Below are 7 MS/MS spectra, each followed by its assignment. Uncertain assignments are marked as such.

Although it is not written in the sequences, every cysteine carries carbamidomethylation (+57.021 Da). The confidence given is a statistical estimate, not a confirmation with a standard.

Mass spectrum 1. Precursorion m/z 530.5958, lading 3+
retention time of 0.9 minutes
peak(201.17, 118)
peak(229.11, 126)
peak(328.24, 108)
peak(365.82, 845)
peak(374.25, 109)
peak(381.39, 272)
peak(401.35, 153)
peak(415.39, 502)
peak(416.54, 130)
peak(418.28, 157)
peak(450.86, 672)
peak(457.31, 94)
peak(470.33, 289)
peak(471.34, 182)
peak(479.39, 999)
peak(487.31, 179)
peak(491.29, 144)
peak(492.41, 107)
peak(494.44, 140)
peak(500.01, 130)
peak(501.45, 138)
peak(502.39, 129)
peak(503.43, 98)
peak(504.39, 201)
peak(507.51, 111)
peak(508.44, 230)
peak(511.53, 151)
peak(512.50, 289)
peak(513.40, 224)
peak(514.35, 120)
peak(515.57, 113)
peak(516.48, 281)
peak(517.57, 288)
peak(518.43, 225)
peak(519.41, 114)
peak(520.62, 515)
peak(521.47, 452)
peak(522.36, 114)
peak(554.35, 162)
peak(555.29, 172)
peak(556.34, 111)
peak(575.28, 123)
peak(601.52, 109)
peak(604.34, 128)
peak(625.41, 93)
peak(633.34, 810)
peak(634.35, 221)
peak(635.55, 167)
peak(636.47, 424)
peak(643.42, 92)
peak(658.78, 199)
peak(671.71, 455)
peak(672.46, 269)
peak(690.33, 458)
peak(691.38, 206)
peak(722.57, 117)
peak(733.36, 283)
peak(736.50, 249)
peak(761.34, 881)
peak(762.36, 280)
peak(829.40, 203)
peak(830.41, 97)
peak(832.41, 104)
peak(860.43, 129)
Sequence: DRFN[Deamidated]VPVADADLEK
Assignment confidence: tentative
Could also be: DRFN[Deamidated]VPVADADIEK - tentative
Leucine and isoleucine cannot be told apart here.
What each peak is for the first candidate: y4 504.39; y5 575.28; y6 690.33; y7 761.34; y7²⁺ 381.39; y8 860.43; y9²⁺ 479.39; b5 633.34; b6²⁺ 365.82; b7 829.40; b7²⁺ 415.39; b8²⁺ 450.86; b9²⁺ 508.44; b11²⁺ 601.52; b13²⁺ 722.57; b5 M+1 634.35; y6 M+1 691.38; y7 M+1 762.36; b7 M+1 830.41

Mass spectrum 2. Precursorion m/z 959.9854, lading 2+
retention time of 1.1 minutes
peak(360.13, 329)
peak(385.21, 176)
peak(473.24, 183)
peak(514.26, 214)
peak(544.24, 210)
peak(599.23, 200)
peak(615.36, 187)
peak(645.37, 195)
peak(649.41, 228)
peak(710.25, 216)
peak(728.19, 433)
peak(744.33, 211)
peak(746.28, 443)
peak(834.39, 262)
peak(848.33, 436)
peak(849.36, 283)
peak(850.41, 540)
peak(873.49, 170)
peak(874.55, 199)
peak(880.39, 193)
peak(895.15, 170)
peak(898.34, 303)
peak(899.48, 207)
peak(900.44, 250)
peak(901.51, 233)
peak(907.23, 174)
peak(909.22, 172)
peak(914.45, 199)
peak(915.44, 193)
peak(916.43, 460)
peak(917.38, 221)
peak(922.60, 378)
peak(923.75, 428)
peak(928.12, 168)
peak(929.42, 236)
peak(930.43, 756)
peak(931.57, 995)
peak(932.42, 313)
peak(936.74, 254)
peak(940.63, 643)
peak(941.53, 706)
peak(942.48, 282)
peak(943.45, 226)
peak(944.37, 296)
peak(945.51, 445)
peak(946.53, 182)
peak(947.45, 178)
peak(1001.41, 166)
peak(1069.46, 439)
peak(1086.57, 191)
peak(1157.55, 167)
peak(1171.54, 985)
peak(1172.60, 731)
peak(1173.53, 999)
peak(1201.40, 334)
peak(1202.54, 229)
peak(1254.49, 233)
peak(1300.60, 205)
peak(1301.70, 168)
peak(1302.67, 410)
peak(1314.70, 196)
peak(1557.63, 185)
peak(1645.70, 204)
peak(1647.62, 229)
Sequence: VATTDEEPILGQTYLP[Oxidation]R
Assignment confidence: doubtful
Could also be: VATTDEEP[Oxidation]ILGQTYLPR - doubtful
These differ only in where the modification sits.
What each peak is for the first candidate: y7 850.41; y10 1173.53; y11 1302.67; b7 746.28; b10 1069.46; b12 1254.49; y8-H2O²⁺ 473.24; b6-H2O 599.23; b7-H2O 728.19

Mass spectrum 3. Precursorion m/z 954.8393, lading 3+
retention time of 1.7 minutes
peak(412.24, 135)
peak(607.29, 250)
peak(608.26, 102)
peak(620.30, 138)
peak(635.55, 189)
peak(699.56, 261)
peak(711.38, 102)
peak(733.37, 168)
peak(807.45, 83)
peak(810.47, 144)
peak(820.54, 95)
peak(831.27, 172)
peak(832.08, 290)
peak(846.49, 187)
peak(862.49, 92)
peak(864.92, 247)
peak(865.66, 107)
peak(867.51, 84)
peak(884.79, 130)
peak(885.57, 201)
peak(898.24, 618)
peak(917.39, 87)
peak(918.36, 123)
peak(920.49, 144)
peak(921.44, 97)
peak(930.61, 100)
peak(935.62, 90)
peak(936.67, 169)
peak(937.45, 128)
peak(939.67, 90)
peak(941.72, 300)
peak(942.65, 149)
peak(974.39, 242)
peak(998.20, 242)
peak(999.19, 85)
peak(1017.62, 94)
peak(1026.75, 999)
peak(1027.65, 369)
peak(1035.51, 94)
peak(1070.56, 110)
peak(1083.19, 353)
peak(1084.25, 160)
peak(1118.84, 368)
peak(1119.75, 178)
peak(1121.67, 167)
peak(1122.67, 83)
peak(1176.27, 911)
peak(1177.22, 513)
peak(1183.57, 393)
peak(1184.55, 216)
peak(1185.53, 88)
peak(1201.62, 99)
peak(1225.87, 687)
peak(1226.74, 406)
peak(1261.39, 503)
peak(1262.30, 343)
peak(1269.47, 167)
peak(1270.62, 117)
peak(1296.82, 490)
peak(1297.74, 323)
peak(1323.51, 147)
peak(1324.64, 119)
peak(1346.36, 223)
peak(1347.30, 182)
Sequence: AVVAAVDALGLLEEIKPHDLTVPYGDR selected as M+1
Assignment confidence: fairly confident
Chemical formula: C129H209N33O40
Bond coverage: 17 of 26
What each peak is: y5 607.29; y7 807.45; y8 920.49; y9 1035.51; y11 1269.47; y11²⁺ 635.55; y12²⁺ 699.56; y14²⁺ 820.54; y16²⁺ 941.72; y17²⁺ 998.20; y18²⁺ 1026.75; y19²⁺ 1083.19; y20²⁺ 1118.84; y21²⁺ 1176.27; y22²⁺ 1225.87; y23²⁺ 1261.39; y24²⁺ 1296.82; y25²⁺ 1346.36; y25³⁺ 898.24; b5 412.24; b9 810.47; b10 867.51; b15²⁺ 733.37; y5 M+1 608.26; y8 M+1 921.44; y11 M+1 1270.62

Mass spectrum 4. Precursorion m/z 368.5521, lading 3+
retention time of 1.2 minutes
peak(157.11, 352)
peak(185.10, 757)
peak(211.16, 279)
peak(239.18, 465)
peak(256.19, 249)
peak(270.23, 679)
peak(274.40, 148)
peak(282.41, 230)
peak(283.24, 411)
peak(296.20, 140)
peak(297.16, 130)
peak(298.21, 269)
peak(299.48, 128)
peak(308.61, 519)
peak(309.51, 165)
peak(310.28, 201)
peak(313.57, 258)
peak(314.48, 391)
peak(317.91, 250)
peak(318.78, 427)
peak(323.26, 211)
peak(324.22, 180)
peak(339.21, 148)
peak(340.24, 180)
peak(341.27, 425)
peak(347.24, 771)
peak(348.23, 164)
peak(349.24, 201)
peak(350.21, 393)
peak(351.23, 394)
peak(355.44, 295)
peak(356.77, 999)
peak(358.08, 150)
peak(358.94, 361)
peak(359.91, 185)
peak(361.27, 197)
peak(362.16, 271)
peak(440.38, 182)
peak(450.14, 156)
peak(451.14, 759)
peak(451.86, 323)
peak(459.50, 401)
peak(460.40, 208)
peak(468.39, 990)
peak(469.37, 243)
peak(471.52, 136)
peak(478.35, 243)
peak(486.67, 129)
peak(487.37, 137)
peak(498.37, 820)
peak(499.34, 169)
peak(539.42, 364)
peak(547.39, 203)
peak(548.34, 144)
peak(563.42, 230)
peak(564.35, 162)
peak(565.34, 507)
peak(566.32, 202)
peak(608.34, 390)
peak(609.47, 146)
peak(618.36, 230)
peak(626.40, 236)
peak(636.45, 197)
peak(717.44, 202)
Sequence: LAIAVASIW[Dioxidation]K
Assignment confidence: fairly confident
Chemical formula: C52H86N12O14
Mass error: -3.8 ppm
Bond coverage: 5 of 9
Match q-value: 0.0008
What each peak is: y3 478.35; y4 565.34; y5 636.45; y5²⁺ 318.78; b2 185.10; b3 298.21; b5 468.39; b6 539.42; b7 626.40; y2-H2O 347.24; a2 157.11; a3 or b6²⁺ 270.23; b5 M+1 469.37; y4 M+1 566.32

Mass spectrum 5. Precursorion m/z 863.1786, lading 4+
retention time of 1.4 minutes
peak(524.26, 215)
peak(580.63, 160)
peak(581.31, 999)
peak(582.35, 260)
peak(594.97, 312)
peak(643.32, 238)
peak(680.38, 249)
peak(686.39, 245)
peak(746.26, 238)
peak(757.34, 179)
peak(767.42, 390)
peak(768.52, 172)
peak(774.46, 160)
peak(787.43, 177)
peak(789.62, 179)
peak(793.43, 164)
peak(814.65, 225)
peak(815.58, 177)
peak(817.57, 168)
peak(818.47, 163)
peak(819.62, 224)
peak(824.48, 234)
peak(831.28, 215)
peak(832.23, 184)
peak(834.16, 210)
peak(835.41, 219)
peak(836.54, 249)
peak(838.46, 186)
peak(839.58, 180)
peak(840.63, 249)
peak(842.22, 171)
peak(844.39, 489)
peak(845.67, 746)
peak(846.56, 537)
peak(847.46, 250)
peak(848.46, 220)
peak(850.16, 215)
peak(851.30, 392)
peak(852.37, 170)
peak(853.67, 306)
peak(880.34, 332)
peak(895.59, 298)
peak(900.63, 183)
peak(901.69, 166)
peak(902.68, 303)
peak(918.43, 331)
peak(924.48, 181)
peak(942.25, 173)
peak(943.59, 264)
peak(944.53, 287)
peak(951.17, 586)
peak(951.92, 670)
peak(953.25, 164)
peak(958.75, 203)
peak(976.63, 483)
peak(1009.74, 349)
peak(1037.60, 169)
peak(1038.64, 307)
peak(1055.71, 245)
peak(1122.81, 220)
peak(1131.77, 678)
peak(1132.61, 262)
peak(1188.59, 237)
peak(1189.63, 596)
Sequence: [Delta:H(2)C(2)]-LEYQWTNNIGDANTIGTRPDNGLLSVGVSYR
Assignment confidence: leaning
What each peak is: y4 524.26; y5 581.31; y6 680.38; y7 767.42; y15²⁺ 817.57; y17²⁺ 902.68; y18²⁺ 953.25; y22²⁺ 1131.77; b5 746.26; b9 1188.59; b18²⁺ 1037.60; b15²⁺ or y8 880.34; y5 M+1 582.35; y7 M+1 768.52

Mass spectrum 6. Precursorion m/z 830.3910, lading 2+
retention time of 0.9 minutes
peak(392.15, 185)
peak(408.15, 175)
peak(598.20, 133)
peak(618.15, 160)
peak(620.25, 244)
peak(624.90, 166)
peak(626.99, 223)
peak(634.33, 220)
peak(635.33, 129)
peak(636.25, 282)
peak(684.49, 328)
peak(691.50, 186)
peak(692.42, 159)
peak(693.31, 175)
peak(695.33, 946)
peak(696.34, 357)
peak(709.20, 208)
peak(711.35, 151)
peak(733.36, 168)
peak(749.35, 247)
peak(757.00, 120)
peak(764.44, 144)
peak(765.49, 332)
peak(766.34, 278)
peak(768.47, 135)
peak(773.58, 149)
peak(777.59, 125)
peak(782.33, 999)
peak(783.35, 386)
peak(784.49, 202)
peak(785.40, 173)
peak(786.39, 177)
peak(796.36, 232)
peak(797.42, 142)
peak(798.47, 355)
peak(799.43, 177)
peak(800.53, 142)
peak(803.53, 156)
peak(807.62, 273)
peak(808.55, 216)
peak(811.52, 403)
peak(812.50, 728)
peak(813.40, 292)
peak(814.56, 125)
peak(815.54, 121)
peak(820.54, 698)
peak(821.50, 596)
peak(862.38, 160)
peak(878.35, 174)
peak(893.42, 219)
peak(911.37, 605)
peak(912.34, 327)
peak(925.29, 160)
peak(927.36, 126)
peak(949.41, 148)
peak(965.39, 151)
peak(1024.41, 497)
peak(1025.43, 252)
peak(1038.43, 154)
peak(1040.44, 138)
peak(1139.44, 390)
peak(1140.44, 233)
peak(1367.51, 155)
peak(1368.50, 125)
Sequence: unknown

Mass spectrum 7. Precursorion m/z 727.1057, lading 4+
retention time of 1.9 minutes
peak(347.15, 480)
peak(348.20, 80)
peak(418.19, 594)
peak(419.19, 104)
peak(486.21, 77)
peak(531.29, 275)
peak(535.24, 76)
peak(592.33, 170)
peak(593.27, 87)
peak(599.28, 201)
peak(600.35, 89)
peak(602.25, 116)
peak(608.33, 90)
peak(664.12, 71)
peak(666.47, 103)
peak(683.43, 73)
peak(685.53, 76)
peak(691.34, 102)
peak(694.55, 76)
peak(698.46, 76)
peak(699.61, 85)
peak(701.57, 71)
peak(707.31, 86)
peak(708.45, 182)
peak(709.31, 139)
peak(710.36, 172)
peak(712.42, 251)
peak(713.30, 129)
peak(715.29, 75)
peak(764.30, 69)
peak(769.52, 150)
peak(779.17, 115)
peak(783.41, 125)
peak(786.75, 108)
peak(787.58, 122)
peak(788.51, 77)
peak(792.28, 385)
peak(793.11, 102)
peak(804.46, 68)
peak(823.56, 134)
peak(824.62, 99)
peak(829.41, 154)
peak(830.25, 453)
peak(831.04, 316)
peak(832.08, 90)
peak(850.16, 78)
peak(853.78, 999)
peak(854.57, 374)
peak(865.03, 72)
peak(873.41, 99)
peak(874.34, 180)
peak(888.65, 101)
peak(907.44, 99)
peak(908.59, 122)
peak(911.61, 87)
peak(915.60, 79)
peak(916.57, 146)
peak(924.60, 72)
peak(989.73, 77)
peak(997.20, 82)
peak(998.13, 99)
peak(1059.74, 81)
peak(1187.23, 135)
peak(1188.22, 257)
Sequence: DAVEALLAQYGLADCVH[Oxidation]YLGQALAGDR
Assignment confidence: tentative
What each peak is: y3 347.15; y4 418.19; y5 531.29; y6 602.25; y17²⁺ 916.57; y18²⁺ 998.13; y24³⁺ 874.34; b5 486.21; b6 599.28; b7 712.42; b8 783.41; b9 911.61; b22²⁺ 1188.22; y25³⁺ or y17-H2O²⁺ 907.44; y4 M+1 419.19; b6 M+1 600.35

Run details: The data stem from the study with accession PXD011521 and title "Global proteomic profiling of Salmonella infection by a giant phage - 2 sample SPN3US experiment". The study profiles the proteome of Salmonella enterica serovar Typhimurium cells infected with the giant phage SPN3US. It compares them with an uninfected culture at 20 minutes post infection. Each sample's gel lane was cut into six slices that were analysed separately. Protease used: trypsin. What were the spectra measured on? LTQ Orbitrap Velos. MS2 resolution: low (0.5 m/z tolerance).